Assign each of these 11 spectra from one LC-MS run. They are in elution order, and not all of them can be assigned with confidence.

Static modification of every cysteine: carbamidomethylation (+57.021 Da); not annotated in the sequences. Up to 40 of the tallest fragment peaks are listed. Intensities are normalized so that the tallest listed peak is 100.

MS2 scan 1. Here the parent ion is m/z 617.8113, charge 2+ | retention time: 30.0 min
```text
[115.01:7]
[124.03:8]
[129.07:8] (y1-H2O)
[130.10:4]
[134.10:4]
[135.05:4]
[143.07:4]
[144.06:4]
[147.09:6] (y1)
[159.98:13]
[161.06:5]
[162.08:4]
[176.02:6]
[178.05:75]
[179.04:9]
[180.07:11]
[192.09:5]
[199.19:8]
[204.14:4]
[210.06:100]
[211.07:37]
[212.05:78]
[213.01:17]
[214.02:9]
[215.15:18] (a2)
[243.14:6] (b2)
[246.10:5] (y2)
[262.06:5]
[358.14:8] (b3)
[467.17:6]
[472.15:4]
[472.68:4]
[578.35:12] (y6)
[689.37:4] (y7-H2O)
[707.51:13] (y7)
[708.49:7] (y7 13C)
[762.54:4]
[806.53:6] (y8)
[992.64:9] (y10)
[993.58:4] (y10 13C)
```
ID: LEDAVEGTSSVK
Estimated probability: 90%
Other candidates: none
Mods: none
Precursor mass error: -0.7 ppm
Matched intensity: 20%
Observed mass: 1233.608 Da
Residues the ladder does not order: L1-E2, G7-S10

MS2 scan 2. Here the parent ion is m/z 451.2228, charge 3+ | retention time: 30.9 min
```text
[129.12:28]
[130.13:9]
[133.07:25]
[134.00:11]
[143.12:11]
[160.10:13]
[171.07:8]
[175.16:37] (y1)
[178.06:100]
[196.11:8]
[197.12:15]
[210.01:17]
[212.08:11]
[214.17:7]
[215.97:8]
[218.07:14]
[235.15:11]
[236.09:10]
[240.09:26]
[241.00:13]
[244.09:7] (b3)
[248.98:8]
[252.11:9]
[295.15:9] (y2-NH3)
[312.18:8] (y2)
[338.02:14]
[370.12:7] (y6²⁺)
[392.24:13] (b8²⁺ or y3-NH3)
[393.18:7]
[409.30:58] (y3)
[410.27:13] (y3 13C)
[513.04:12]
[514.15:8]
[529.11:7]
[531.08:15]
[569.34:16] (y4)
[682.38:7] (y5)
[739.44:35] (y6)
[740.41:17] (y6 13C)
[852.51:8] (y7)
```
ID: GGEQQLGLCPHR
Estimated probability: 99%
Other candidates: none
Mods: only the fixed ones
Precursor mass error: +0.2 ppm
Matched intensity: 36%
Observed mass: 1350.647 Da
Residues the ladder does not order: G1-E3

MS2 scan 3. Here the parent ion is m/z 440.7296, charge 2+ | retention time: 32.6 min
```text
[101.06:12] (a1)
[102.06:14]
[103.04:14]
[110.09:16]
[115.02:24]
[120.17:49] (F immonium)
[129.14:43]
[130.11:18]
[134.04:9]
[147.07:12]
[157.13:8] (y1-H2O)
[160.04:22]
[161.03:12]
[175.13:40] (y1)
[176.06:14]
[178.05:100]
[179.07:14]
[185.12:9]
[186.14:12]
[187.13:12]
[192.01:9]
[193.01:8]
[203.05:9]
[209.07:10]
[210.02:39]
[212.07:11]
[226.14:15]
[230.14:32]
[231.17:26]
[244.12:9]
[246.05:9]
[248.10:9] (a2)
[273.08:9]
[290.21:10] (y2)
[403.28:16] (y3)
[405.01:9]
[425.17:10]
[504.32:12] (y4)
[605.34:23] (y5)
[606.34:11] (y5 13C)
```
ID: QFTTLDR
Estimated probability: 95%
Other candidates: none
Mods: none
Precursor mass error: -0.4 ppm
Matched intensity: 26%
Observed mass: 879.445 Da
Residues the ladder does not order: Q1-F2

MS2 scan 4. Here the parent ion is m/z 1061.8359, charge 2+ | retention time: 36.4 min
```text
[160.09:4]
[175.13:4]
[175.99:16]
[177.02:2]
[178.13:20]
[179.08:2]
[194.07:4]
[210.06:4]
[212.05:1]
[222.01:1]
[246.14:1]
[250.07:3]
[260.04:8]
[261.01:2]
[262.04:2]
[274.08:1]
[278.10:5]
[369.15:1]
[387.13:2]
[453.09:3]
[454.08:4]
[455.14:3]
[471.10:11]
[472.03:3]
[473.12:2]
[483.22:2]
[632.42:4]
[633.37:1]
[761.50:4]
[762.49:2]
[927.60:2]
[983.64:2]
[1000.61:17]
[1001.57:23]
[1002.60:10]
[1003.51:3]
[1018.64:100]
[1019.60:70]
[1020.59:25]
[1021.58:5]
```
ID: no confident match
Observed mass: 2121.657 Da

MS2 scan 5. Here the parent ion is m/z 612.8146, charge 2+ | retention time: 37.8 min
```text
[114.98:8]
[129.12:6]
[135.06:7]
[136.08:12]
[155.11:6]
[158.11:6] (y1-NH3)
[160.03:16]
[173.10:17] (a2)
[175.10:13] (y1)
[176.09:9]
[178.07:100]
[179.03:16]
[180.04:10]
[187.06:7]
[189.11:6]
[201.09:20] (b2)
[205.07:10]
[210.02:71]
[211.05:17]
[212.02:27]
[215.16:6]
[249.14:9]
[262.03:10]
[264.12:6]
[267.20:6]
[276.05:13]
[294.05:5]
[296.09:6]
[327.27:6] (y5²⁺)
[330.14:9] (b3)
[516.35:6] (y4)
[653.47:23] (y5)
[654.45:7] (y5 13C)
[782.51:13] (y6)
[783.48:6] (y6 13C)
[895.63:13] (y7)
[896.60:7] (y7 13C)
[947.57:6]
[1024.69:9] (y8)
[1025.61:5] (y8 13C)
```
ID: AEELEHELVR
Estimated probability: 99%
Other candidates: none
Mods: none
Precursor mass error: +0.0 ppm
Matched intensity: 29%
Observed mass: 1223.615 Da
Residues the ladder does not order: A1-E2, E7-V9

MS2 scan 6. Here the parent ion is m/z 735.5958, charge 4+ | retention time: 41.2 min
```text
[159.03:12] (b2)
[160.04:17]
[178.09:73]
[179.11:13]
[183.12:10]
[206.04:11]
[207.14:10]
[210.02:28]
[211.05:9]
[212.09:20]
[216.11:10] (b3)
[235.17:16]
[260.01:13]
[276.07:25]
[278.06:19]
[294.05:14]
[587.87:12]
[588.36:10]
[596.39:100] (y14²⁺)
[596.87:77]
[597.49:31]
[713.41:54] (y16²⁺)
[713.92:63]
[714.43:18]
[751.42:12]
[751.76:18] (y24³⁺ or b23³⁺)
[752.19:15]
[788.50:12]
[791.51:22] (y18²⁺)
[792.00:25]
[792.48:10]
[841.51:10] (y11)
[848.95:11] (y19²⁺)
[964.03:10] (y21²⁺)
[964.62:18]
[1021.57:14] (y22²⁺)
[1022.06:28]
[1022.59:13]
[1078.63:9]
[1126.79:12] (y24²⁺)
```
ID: TGGTGGEQPLDDDDGVPHPPRPGGGAAAAGGR
Estimated probability: 90%
Other candidates: none
Mods: none
Precursor mass error: -0.4 ppm
Matched intensity: 30%
Observed mass: 2938.354 Da
Residues the ladder does not order: T1-G2, T4-Q8, P9-L10, G15-V16, P17-H18, P19-R21, P22-R32

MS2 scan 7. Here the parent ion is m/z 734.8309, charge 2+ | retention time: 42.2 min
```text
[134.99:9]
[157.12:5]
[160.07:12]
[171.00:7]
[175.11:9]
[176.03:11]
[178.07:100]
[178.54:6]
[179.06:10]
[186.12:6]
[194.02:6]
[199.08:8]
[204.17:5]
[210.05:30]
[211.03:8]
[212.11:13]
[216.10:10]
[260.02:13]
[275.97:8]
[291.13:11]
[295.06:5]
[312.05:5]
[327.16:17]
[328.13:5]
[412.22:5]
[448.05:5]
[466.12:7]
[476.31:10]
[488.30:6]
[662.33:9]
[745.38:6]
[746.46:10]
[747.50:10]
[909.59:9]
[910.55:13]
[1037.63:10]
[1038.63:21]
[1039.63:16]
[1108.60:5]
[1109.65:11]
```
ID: no reliable match
Observed mass: 1467.647 Da

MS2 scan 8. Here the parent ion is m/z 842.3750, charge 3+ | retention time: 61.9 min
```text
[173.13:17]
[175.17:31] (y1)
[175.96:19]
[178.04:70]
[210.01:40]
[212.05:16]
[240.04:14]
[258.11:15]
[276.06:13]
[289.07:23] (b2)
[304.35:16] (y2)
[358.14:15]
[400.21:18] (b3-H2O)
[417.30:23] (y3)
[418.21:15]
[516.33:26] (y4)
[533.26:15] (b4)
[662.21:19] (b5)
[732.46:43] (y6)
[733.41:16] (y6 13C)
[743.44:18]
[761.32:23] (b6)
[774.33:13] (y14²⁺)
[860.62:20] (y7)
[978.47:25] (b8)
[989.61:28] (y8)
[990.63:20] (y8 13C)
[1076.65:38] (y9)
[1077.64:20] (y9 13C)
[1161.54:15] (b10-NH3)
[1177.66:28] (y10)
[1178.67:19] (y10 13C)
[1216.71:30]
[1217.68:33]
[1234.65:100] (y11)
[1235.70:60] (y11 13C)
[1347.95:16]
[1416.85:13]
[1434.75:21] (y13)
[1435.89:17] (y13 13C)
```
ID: CQEDEVCGISIGTSEQSEVIER
Estimated probability: 99%
Other candidates: none
Mods: only the fixed ones
Precursor mass error: -1.0 ppm
Matched intensity: 66%
Observed mass: 2524.103 Da
Residues the ladder does not order: C1-Q2, E3-D4, C7-G8, S10-I11, S17-E18

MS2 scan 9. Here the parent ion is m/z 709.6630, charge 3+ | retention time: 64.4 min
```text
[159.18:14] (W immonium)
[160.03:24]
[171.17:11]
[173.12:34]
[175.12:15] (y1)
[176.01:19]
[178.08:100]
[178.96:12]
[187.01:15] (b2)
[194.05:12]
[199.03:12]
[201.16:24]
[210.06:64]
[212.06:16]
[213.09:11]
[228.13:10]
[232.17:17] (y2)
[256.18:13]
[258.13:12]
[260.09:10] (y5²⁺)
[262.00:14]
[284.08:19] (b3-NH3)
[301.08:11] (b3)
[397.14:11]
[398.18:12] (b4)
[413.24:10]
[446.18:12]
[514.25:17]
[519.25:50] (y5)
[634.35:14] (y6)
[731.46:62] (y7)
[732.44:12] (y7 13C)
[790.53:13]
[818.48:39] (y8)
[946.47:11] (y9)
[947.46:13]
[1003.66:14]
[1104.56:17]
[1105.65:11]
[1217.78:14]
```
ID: EGNPWLNLQEQSPDGTEGR
Estimated probability: 99%
Other candidates: none
Mods: none
Precursor mass error: +0.3 ppm
Matched intensity: 37%
Observed mass: 2125.967 Da
Residues the ladder does not order: E1-G2, W5-E10, G15-E17

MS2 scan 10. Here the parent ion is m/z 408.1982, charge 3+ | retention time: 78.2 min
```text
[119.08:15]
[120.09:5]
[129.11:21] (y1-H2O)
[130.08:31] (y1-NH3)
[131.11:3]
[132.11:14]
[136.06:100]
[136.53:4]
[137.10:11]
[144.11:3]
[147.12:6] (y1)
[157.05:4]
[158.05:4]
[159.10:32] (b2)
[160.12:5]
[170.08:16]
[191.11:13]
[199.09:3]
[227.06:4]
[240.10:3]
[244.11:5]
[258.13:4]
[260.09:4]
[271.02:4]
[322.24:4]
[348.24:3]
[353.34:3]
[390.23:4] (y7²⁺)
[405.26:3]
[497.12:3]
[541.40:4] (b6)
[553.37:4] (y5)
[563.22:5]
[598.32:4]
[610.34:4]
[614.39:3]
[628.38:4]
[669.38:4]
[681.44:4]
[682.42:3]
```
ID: ASIGDPEGAFMK
Estimated probability: 55%
Other candidates: other - 45%
Observed mass: 1221.573 Da

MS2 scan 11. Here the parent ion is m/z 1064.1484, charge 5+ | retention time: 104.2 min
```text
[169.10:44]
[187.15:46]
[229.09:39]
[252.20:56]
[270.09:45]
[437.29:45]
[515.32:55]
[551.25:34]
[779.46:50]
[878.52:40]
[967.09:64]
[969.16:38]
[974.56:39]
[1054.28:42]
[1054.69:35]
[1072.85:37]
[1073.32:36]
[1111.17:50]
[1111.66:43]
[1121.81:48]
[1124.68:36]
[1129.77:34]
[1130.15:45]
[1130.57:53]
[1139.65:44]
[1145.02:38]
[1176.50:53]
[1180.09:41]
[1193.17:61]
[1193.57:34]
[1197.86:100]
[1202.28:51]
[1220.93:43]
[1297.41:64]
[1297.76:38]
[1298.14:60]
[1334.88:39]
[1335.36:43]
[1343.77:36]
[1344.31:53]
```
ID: no reliable match
Observed mass: 5315.706 Da

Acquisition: Enzyme used for proteolysis: trypsin. For these spectra the fragmentation method was HCD. Expect fragment mass errors of up to 0.5 m/z.